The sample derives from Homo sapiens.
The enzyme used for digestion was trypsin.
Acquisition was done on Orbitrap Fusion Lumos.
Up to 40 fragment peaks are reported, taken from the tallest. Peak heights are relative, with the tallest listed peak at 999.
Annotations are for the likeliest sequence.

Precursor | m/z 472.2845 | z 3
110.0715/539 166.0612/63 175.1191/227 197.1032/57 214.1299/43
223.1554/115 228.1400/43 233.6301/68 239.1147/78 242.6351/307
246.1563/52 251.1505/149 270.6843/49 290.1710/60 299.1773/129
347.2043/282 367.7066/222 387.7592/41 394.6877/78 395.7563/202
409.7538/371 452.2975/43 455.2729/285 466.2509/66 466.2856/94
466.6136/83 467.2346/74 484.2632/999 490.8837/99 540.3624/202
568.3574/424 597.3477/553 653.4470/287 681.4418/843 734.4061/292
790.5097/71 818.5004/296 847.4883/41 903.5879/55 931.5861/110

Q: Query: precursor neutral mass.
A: 1413.832 Da, i.e. (m/z − 1.00728) × 3.

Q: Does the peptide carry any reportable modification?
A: No, none.

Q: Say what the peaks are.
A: y4 at 484.2632; b6 at 681.4418; y5 at 597.3477; imm. H at 110.0715; b5 at 568.3574; b7²⁺ at 409.7538; y4²⁺ at 242.6351; b7 at 818.5004; y6 at 734.4061; a6 at 653.4470; b4 at 455.2729; y3 at 347.2043; y1 at 175.1191; y6²⁺ at 367.7066; a5 at 540.3624; LH internal at 251.1505; y5²⁺ at 299.1773; LH-CO internal at 223.1554; b8 at 931.5861; prec-H2O³⁺ at 466.2856; prec-NH3³⁺ at 466.6136; HT internal at 239.1147; y4-NH3 at 467.2346; a7 at 790.5097; y4-H2O²⁺ at 233.6301; y4-H2O at 466.2509; y5-H2O²⁺ at 290.1710; b2-NH3 at 197.1032; a8 at 903.5879; y2 at 246.1563; b4²⁺ at 228.1400; b2 at 214.1299; y7 at 847.4883

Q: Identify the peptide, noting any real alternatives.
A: GRLQILHIHTAR, probability 0.99

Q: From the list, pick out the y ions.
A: y1, y2, y3, y4, y5, y6 and y7.

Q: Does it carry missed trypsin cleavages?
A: Missed sites: 1, after R2.